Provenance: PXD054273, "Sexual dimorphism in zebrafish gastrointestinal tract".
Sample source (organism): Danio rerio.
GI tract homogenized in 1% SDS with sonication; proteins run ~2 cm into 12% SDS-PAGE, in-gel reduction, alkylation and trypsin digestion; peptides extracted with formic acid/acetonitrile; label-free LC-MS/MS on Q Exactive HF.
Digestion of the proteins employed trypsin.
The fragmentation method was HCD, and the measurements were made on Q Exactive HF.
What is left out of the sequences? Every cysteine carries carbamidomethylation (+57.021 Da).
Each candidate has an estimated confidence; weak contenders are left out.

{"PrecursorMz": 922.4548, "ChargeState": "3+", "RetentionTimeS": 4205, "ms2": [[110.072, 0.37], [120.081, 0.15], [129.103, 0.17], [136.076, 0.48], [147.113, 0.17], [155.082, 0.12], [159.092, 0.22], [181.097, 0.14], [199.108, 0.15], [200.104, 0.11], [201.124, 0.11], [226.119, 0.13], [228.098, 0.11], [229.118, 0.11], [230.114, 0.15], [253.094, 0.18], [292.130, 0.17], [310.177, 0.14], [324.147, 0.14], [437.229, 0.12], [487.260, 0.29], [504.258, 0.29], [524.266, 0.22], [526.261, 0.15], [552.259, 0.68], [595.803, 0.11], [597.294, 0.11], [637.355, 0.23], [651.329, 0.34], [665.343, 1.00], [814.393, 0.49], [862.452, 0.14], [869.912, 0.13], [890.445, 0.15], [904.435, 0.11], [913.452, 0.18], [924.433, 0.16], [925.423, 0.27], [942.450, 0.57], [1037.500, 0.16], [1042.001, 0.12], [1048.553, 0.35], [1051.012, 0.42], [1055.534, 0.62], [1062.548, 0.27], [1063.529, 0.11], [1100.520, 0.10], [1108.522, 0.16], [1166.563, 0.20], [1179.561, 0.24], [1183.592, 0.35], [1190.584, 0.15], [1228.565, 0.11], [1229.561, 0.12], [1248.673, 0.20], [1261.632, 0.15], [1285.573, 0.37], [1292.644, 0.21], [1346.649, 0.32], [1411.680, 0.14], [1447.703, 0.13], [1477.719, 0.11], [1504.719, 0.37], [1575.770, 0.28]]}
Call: VEWHIPQTAQAGTYQIQYFGHYK (99%)
Precursor error: +1.0 ppm | Cleavages seen: 17 of 22 | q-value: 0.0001 | Neutral mass: 2764.343 Da
Peaks accounted for: 110.072 (immonium H), 120.081 (immonium F), 129.103 (y1-H2O), 136.076 (immonium Y), 147.113 (y1), 159.092 (immonium W), 200.104 (int AQ), 201.124 (a2), 226.119 (int PQ), 229.118 (b2), 230.114 (int QT), 292.130 (int YQ), 310.177 (y2), 324.147 (int WH), 437.229 (int WHI), 504.258 (y4), 524.266 (a4), 526.261 (int PQTAQ), 552.259 (b4), 595.803 (b10^2), 651.329 (y5), 665.343 (b5), 814.393 (y6), 890.445 (b7), 925.423 (y7-NH3), 942.450 (y7), 1042.001 (y18-H2O^2), 1051.012 (y18^2), 1055.534 (y8), 1062.548 (b9), 1166.563 (y9-NH3), 1183.592 (y9), 1261.632 (b11), 1346.649 (y10), 1447.703 (y11), 1504.719 (y12), 1575.770 (y13)